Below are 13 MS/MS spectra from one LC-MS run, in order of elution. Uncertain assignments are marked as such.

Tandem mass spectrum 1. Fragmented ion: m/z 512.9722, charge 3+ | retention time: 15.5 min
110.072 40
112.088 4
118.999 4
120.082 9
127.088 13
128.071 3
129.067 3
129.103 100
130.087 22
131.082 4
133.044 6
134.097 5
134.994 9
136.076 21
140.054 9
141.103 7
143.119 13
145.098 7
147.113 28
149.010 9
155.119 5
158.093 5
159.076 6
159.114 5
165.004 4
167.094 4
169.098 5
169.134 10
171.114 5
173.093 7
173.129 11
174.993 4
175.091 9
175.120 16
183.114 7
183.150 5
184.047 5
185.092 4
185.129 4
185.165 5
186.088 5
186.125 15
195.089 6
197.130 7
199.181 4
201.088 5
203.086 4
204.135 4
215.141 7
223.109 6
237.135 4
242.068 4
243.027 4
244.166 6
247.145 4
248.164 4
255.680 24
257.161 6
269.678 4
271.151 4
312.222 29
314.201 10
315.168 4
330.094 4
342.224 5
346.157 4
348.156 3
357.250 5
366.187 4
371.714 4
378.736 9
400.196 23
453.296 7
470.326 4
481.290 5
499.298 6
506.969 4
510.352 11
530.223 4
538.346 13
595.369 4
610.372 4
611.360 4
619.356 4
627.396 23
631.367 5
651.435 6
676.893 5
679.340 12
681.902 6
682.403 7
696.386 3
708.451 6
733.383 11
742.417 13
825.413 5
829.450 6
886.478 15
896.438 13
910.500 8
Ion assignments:
m/z 147.113: y1
m/z 357.250: y3
m/z 627.396: y5
m/z 314.201: y5(2+)
m/z 742.417: y6
m/z 371.714: y6(2+)
m/z 829.450: y7
m/z 886.478: y8
m/z 186.125: b2
m/z 342.224: b3
m/z 538.346: b5
m/z 269.678: b5(2+)
m/z 651.435: b6
m/z 708.451: b7
m/z 910.500: b9
m/z 129.103: y1-H2O
m/z 130.087: y1-NH3
m/z 610.372: y5-NH3
m/z 169.098: b2-NH3
m/z 510.352: a5
m/z 506.969: precursor-H2O(3+)
m/z 481.290: internal NRPL
m/z 112.088: imm. R-NH3
Candidate peptides:
1. GKRPVLGSS(+27.99)NRPLK: 90%
Calculated mass: 1535.8896 Da
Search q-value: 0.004
Neutral mass: 1535.895 Da

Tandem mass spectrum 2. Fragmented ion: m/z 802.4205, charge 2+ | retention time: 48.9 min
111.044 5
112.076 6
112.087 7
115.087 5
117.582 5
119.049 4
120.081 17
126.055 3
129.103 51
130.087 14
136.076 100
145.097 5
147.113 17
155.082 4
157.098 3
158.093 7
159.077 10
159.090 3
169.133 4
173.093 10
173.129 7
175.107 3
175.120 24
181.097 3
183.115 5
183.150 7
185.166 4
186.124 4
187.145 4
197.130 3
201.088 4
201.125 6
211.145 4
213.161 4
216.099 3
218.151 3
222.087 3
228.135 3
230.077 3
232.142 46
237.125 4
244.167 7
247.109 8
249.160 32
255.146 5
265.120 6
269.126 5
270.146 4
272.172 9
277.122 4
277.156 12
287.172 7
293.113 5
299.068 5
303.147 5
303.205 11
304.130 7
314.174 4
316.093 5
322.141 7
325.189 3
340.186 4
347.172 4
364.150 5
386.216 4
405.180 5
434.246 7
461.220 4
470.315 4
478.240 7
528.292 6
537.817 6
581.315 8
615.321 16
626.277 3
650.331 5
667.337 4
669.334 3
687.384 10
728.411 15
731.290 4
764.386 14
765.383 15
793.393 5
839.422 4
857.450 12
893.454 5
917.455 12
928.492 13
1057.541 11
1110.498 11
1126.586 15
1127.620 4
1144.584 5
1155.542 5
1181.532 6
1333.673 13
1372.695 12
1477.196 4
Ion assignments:
m/z 175.120: y1
m/z 232.142: y2
m/z 347.172: y3
m/z 687.384: y6
m/z 1126.586: y10
m/z 159.077: b2
m/z 322.141: b3
m/z 478.240: b4
m/z 917.455: b8
m/z 1144.584: b10
m/z 1372.695: b12
m/z 158.093: y1-NH3
m/z 304.130: b3-H2O
m/z 461.220: b4-NH3
m/z 325.189: internal PLN
m/z 112.087: imm. R-NH3
m/z 136.076: imm. Y
Candidate peptides:
1. ASYRPLNDNIIN(+0.98)GR: 99%
Calculated mass: 1602.8114 Da
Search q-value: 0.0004
Neutral mass: 1602.826 Da

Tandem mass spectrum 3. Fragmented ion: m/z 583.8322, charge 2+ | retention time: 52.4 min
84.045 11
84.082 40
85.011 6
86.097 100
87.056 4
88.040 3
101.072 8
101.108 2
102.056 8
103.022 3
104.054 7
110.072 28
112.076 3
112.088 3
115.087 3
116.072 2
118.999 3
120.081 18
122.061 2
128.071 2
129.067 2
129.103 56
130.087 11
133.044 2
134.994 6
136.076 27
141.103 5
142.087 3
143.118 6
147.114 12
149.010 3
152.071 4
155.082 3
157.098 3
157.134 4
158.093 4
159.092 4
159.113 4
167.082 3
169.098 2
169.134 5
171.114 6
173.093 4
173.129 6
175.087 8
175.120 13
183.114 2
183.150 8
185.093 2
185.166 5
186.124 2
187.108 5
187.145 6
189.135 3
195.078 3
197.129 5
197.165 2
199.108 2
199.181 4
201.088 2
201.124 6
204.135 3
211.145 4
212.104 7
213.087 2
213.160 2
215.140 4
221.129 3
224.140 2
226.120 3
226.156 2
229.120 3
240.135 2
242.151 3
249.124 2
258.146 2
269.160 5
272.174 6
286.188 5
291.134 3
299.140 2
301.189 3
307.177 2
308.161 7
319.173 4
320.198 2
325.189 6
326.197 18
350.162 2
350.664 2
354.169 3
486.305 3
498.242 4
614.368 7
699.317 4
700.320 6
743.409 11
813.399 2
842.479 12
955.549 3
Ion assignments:
m/z 189.135: y1
m/z 286.188: y2
m/z 486.305: y4
m/z 614.368: y5
m/z 743.409: y6
m/z 842.479: y7
m/z 212.104: b2
m/z 325.189: b3
m/z 269.160: y2-NH3
m/z 195.078: b2-NH3
m/z 307.177: b3-H2O
m/z 308.161: b3-NH3
m/z 87.056: a1
m/z 84.045: imm. E-H2O
m/z 86.097: imm. L/I
m/z 101.072: imm. Q
m/z 102.056: imm. E
Candidate peptides:
1. NPLVEQSLPR(+14.02): 50%
Neutral mass: 1165.650 Da

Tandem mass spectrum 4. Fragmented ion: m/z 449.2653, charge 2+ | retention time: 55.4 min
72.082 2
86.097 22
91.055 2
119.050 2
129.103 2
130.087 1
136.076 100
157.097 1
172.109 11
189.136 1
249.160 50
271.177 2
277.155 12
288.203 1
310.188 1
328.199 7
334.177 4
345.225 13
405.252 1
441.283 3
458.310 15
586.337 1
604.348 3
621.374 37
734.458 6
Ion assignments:
m/z 189.136: y1
m/z 288.203: y2
m/z 345.225: y3
m/z 458.310: y4
m/z 621.374: y5
m/z 734.458: y6
m/z 277.155: b2
m/z 172.109: y1-NH3
m/z 271.177: y2-NH3
m/z 328.199: y3-NH3
m/z 441.283: y4-NH3
m/z 604.348: y5-NH3
m/z 249.160: a2
m/z 129.103: internal GV-CO
m/z 157.097: internal GV
m/z 334.177: internal YIG
m/z 72.082: imm. V
m/z 86.097: imm. L/I
m/z 136.076: imm. Y
Candidate peptides:
1. YLYIGVR(+14.02): 90%
Calculated mass: 896.5120 Da
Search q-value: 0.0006
Neutral mass: 896.516 Da

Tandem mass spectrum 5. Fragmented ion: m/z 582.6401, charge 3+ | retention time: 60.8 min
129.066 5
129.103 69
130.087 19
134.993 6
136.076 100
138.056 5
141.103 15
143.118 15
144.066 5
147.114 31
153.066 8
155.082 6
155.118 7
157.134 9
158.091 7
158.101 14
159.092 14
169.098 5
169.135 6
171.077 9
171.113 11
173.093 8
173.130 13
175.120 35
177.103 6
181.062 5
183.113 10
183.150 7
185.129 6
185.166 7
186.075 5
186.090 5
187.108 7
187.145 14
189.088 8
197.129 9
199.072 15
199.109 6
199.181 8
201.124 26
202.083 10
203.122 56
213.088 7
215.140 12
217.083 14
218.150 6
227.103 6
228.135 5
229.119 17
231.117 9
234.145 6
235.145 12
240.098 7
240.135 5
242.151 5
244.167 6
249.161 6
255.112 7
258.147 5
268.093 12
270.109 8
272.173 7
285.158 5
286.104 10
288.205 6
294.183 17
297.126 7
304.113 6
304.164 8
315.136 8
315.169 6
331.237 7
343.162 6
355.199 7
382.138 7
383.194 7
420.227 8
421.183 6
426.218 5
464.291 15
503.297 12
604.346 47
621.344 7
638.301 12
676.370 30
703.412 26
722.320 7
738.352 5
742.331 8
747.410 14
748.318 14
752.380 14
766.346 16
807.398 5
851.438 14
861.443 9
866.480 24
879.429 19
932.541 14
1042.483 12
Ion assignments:
m/z 175.120: y1
m/z 288.205: y2
m/z 503.297: y4
m/z 604.346: y5
m/z 703.412: y6
m/z 866.480: y7
m/z 217.083: b2
m/z 766.346: b6
m/z 879.429: b7
m/z 1042.483: b8
m/z 158.091: y1-NH3
m/z 199.072: b2-H2O
m/z 189.088: a2
m/z 738.352: a6
m/z 315.169: internal VTN
m/z 136.076: imm. Y
Candidate peptides:
1. TDREYTIYVTNTLR at M+1: 99%
Calculated mass: 1743.8792 Da
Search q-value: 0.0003
Neutral mass: 1744.898 Da (M+1 peak)

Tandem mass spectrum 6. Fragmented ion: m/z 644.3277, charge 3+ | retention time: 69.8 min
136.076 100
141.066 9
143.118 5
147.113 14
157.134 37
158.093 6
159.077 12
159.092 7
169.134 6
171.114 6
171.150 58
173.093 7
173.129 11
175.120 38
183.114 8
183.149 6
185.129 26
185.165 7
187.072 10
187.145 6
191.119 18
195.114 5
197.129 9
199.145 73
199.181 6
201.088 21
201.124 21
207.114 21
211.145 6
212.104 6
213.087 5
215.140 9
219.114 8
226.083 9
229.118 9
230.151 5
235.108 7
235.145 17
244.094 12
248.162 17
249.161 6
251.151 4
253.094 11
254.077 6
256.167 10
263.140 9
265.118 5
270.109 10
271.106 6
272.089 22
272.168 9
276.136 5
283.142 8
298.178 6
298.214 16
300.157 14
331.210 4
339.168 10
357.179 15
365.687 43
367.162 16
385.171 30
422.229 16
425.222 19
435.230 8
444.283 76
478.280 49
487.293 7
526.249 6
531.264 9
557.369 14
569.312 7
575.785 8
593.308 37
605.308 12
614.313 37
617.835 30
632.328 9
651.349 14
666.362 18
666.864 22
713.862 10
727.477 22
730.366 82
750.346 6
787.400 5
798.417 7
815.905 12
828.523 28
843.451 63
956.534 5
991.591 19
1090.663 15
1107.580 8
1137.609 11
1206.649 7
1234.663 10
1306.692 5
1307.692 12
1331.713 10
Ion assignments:
m/z 175.120: y1
m/z 425.222: y7(2+)
m/z 526.249: y9(2+)
m/z 575.785: y10(2+)
m/z 632.328: y11(2+)
m/z 713.862: y12(2+)
m/z 787.400: y13(2+)
m/z 815.905: y14(2+)
m/z 187.072: b2
m/z 300.157: b3
m/z 357.179: b4
m/z 158.093: y1-NH3
m/z 339.168: b4-H2O
m/z 159.077: a2
m/z 136.076: imm. Y
Candidate peptides:
1. GELGFYIVSDGSNRPYR at M+1: 98%
Calculated mass: 1928.9381 Da
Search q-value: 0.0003
Neutral mass: 1929.961 Da (M+1 peak)

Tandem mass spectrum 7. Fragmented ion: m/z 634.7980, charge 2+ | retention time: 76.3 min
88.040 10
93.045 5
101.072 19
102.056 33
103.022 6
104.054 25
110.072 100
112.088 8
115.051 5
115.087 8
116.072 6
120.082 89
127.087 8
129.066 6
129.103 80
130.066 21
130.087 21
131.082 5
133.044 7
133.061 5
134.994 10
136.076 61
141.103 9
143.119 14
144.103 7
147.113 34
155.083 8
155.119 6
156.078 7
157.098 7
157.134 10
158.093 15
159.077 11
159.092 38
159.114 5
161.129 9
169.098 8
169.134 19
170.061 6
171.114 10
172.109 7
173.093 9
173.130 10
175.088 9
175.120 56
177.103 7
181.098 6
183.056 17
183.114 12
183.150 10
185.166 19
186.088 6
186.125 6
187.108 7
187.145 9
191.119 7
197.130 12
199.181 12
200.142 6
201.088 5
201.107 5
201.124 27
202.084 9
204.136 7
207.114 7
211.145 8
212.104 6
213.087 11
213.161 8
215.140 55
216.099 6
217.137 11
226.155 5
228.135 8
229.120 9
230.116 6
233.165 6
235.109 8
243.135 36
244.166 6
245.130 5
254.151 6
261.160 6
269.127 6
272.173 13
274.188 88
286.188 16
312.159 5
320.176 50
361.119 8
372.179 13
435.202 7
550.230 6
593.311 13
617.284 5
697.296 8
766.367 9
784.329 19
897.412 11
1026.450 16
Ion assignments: none made
Candidate peptides: not identified
Neutral mass: 1267.581 Da

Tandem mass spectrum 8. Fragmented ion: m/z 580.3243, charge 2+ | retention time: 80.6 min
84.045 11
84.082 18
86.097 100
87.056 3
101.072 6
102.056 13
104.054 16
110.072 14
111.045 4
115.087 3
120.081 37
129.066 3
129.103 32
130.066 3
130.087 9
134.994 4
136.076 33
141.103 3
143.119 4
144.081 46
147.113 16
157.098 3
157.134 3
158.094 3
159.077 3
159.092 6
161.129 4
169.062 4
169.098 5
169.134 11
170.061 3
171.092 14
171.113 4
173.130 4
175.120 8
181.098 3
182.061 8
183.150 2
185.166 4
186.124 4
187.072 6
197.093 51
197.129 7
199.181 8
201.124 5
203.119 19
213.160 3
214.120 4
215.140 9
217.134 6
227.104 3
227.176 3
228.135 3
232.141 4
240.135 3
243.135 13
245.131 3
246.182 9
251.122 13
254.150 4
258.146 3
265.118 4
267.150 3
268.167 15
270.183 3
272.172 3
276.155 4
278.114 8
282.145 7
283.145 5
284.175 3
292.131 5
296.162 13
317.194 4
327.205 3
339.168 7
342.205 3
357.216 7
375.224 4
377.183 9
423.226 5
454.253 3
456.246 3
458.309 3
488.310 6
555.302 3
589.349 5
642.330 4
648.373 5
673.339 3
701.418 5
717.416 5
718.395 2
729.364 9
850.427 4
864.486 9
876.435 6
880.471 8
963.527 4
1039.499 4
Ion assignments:
m/z 147.113: y1
m/z 246.182: y2
m/z 375.224: y3
m/z 488.310: y4
m/z 701.418: y6
m/z 864.486: y7
m/z 197.093: b2
m/z 296.162: b3
m/z 129.103: y1-H2O
m/z 130.087: y1-NH3
m/z 357.216: y3-H2O
m/z 342.205: y6-H2O(2+)
m/z 169.098: a2
m/z 268.167: a3
m/z 327.205: internal NVI
m/z 377.183: internal VYN
m/z 456.246: internal NVIE
m/z 84.045: imm. E-H2O
m/z 84.082: imm. K-NH3
m/z 86.097: imm. L/I
m/z 87.056: imm. N
m/z 102.056: imm. E
m/z 136.076: imm. Y
Candidate peptides:
1. (+27.99)-APVYNVIEVK: 85%
Calculated mass: 1158.6285 Da
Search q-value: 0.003
Neutral mass: 1158.634 Da

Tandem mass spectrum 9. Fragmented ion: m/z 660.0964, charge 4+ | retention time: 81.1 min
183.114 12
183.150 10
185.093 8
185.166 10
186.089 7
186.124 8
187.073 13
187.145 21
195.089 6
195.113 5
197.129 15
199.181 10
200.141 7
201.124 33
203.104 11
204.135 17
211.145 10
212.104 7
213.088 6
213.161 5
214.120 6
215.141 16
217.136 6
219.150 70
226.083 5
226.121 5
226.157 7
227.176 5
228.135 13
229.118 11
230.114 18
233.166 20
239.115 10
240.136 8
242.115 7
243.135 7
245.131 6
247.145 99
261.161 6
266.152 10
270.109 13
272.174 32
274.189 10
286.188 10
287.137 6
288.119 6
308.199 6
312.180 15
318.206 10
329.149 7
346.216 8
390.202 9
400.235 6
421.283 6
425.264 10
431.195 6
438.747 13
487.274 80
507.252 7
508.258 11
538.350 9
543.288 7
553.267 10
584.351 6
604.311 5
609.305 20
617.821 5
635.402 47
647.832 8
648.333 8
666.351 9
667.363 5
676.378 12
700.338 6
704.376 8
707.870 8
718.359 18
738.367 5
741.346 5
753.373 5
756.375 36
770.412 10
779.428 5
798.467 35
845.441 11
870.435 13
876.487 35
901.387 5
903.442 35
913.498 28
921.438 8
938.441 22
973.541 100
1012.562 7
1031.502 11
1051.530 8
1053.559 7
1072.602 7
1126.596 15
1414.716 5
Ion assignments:
m/z 312.180: y2
m/z 425.264: y3
m/z 538.350: y4
m/z 635.402: y5
m/z 318.206: y5(2+)
m/z 798.467: y6
m/z 913.498: y7
m/z 1012.562: y8
m/z 1126.596: y9
m/z 718.359: b7
m/z 938.441: b9
m/z 1051.530: b10
m/z 261.161: y4-NH3(2+)
m/z 700.338: b7-H2O
Candidate peptides:
1. KFANAGEYGITTGSLNVDYPLIHR at M+1: 90%
Calculated mass: 2635.3395 Da
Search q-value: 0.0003
Neutral mass: 2636.356 Da (M+1 peak)

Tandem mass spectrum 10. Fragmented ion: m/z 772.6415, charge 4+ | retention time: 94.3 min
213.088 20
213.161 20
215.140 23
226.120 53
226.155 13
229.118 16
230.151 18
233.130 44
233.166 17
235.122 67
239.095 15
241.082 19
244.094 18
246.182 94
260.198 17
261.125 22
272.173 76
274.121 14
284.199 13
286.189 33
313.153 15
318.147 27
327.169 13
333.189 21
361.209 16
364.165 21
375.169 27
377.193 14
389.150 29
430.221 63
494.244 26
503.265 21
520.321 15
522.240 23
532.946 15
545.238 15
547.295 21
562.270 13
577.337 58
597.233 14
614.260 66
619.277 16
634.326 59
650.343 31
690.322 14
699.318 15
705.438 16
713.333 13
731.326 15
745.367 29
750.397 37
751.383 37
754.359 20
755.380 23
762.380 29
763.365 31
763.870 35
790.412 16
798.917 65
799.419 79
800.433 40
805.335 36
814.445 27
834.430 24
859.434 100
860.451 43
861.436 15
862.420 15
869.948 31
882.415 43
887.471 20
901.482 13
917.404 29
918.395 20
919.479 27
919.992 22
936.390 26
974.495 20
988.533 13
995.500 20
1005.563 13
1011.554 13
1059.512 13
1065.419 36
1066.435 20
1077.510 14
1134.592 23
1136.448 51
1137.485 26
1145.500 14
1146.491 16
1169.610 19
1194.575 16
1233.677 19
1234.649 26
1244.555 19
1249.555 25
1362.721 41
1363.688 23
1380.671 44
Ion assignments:
m/z 260.198: y2
m/z 520.321: y4
m/z 577.337: y5
m/z 705.438: y6
m/z 1005.563: y8
m/z 1134.592: y9
m/z 1233.677: y10
m/z 1362.721: y11
m/z 750.397: y12(2+)
m/z 798.917: y13(2+)
m/z 532.946: y13(3+)
m/z 834.430: y14(2+)
m/z 869.948: y15(2+)
m/z 919.479: y16(2+)
m/z 1011.554: y18(2+)
m/z 1234.649: y22(2+)
m/z 261.125: b2
m/z 619.277: b5
m/z 805.335: b7
m/z 936.390: b8
m/z 1065.419: b9
m/z 1136.448: b10
m/z 1249.555: b11
m/z 988.533: y8-NH3
m/z 790.412: y13-NH3(2+)
m/z 861.436: y15-NH3(2+)
m/z 233.130: a2
m/z 284.199: internal ALV
m/z 318.147: internal GPY
m/z 327.169: internal PTQ
m/z 364.165: internal PHE
m/z 377.193: internal AAPH
m/z 389.150: internal GMEA
m/z 799.419: y13(2+) isotope
Candidate peptides:
1. YPTQEEGMEALVAAPHEVENWKGPYLK at M+1: 90%
Calculated mass: 3085.4855 Da
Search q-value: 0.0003
Neutral mass: 3086.537 Da (M+1 peak)

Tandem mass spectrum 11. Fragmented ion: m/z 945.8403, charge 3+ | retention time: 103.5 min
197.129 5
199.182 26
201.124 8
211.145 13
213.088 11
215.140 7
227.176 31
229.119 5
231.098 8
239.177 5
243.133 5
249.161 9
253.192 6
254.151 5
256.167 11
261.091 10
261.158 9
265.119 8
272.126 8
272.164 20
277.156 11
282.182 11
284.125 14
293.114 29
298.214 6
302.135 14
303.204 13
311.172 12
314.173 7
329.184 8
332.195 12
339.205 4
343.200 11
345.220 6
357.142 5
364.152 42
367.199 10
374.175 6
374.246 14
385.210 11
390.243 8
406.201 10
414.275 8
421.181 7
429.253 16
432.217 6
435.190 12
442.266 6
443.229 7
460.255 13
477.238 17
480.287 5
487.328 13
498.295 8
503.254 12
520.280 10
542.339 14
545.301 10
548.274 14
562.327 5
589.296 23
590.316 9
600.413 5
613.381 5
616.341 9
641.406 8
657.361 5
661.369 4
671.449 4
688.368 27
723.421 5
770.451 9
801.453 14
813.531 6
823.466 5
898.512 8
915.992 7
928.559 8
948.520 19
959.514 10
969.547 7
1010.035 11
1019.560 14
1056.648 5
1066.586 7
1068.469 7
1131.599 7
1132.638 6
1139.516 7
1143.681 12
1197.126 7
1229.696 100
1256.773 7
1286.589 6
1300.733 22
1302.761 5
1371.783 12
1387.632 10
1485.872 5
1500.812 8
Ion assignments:
m/z 303.204: y3
m/z 374.246: y4
m/z 487.328: y5
m/z 600.413: y6
m/z 671.449: y7
m/z 813.531: y9
m/z 928.559: y10
m/z 1056.648: y11
m/z 1143.681: y12
m/z 1256.773: y13
m/z 1485.872: y15
m/z 823.466: y16(2+)
m/z 915.992: y18(2+)
m/z 959.514: y19(2+)
m/z 1010.035: y20(2+)
m/z 1066.586: y21(2+)
m/z 272.164: b3
m/z 329.184: b4
m/z 442.266: b5
m/z 254.151: b3-H2O
m/z 311.172: b4-H2O
m/z 414.275: a5
Candidate peptides:
1. AVTGLMELTSGQC(+57.02)TQLSKDAAAILAGVK at M+2: 99%
Calculated mass: 2832.4725 Da
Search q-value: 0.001
Neutral mass: 2834.499 Da (M+2 peak)

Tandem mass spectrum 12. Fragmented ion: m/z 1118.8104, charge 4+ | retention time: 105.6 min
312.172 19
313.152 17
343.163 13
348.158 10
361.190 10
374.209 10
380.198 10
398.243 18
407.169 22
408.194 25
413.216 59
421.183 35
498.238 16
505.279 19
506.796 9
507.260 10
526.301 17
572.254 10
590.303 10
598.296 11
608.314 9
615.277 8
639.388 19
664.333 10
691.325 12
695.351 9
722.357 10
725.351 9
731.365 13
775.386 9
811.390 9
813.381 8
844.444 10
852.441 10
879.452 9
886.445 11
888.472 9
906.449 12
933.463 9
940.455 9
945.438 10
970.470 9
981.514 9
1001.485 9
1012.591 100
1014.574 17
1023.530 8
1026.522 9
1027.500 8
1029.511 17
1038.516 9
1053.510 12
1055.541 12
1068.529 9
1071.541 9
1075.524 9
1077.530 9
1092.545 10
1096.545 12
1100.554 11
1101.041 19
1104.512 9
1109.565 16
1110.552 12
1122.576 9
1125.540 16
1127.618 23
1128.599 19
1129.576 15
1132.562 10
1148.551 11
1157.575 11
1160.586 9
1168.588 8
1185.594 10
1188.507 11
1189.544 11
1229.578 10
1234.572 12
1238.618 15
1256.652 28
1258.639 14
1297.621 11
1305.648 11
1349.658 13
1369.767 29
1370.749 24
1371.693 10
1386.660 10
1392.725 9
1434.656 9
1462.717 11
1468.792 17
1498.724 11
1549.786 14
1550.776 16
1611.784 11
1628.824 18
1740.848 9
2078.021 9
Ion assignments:
m/z 413.216: y3
m/z 526.301: y4
m/z 639.388: y5
m/z 1012.591: y8
m/z 506.796: y8(2+)
m/z 1127.618: y9
m/z 1256.652: y10
m/z 1468.792: y12
m/z 1628.824: y13
m/z 1100.554: y18(2+)
m/z 1157.575: y19(2+)
m/z 888.472: b7
m/z 906.449: b15(2+)
m/z 1029.511: b17(2+)
m/z 1185.594: b20(2+)
m/z 1238.618: y10-H2O
m/z 1611.784: y13-NH3
m/z 1148.551: y19-H2O(2+)
m/z 2078.021: y35-H2O(2+)
m/z 1071.541: b18-NH3(2+)
m/z 1349.658: b23-H2O(2+)
m/z 313.152: internal TNP
m/z 348.158: internal SPY
m/z 374.209: internal PYL
m/z 408.194: internal PYF
m/z 507.260: internal PYFV
m/z 572.254: internal PNTMQ
m/z 608.314: internal PYFVT
m/z 722.357: internal PYFVTN
Candidate peptides:
1. WIE(+14.02)GLQFDKGYLSPYFVTNPNTMQC(+57.02)VLEDPYLLIHEK: 25%
2. WIEGLQFD(+14.02)KGYLSPYFVTNPNTMQC(+57.02)VLEDPYLLIHEK: 5%
The doubt is over which residue is modified.
Neutral mass: 4471.212 Da

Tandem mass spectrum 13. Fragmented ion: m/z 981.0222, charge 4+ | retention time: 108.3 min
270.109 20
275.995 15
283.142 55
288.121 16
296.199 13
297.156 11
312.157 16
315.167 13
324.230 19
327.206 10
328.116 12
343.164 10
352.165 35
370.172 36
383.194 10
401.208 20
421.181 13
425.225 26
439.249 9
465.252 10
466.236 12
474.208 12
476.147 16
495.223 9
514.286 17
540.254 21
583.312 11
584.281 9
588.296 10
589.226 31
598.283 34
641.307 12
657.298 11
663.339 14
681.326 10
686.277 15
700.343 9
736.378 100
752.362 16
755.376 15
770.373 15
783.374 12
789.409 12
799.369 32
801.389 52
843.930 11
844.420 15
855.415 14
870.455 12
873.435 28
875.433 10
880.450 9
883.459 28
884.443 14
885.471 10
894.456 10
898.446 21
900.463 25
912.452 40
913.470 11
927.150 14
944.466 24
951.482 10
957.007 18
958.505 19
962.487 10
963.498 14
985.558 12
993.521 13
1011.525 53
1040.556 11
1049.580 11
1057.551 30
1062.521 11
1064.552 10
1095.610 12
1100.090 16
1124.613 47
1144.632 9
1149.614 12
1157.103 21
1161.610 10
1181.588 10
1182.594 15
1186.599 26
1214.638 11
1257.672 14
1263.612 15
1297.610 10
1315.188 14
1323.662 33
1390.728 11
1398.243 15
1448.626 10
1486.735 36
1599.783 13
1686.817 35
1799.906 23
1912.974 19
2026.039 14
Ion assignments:
m/z 425.225: y3
m/z 540.254: y4
m/z 736.378: y6
m/z 873.435: y7
m/z 944.466: y8
m/z 1057.551: y9
m/z 1186.599: y10
m/z 1323.662: y11
m/z 1486.735: y12
m/z 1599.783: y13
m/z 1686.817: y14
m/z 843.930: y14(2+)
m/z 1799.906: y15
m/z 900.463: y15(2+)
m/z 1912.974: y16
m/z 957.007: y16(2+)
m/z 1157.103: y20(2+)
m/z 1398.243: y25(2+)
m/z 801.389: b8
m/z 898.446: b9
m/z 1011.525: b10
m/z 1124.613: b11
m/z 1214.638: b34(3+)
m/z 855.415: y7-H2O
m/z 1040.556: y18-NH3(2+)
m/z 783.374: b8-H2O
m/z 993.521: b10-H2O
m/z 270.109: internal DTA-H2O
m/z 283.142: internal PAN
m/z 288.121: internal DTA
m/z 297.156: internal NSI-H2O
m/z 312.157: internal PVD
m/z 315.167: internal NSI
m/z 324.230: internal PLL
m/z 327.206: internal VLGG
m/z 328.116: internal DDP
m/z 370.172: internal PANS
m/z 401.208: internal IDTA
m/z 598.283: internal PANSID
Candidate peptides:
1. LVLGGMDDPLLPANSIDTAILLSIYHEIAHPVDFMK at M+2: 98%
Calculated mass: 3918.0311 Da
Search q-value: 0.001
Neutral mass: 3920.060 Da (M+2 peak)

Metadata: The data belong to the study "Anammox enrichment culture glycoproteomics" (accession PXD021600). Species in the dataset: Candidatus Kuenenia stuttgartensis and Candidatus Brocadia sapporoensis. Conditions of this sample: material: enrichment culture biomass. The protease here was trypsin. Mass spectrometer: Q Exactive. Fragmentation method: HCD.